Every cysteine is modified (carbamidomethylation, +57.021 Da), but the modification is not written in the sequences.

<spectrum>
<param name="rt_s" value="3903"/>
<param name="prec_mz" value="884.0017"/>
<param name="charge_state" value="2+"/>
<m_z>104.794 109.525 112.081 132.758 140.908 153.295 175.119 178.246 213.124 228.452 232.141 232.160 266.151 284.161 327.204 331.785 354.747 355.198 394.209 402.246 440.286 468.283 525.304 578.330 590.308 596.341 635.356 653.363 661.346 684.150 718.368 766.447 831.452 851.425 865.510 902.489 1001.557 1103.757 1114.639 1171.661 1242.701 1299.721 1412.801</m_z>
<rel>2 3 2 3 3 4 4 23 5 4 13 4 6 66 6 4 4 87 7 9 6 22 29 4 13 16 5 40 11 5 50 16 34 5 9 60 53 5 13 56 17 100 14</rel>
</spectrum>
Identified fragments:
- 175.119: y1
- 213.124: b2
- 232.141: y2
- 266.151: b3-H2O
- 284.161: b3
- 327.204: a4
- 355.198: b4
- 402.246: y4
- 440.286: a5
- 468.283: b5
- 525.304: b6
- 578.330: b7-H2O
- 590.308: y6
- 596.341: b7
- 635.356: b8-H2O
- 653.363: b8
- 661.346: y7
- 718.368: y8
- 766.447: b9
- 831.452: y9
- 865.510: b10
- 902.489: y10
- 1001.557: y11
- 1114.639: y12
- 1171.661: y13
- 1242.701: y14
- 1299.721: y15
- 1412.801: y16
Call: (+42.01)-LGAAIGAGLVAIGAGMGIGR
Reliability: 85%
Modifications: acetylation on the N-terminus | Formula: C77H135N23O22S | Calculated mass: 1765.9873 Da | Error: +0.9 ppm | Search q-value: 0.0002 | Taxon: Prevotella intermedia | Measured neutral mass: 1765.989 Da | Order not shown by the fragments: L1-G2, G15-M16, G17-I18

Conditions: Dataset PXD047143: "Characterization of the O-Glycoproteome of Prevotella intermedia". Organism of origin: Prevotella intermedia ATCC 25611 = DSM 20706. Recorded for this sample: strain: ATCC 25611. enzyme=trypsin. The instrument in this experiment was Orbitrap Fusion Lumos.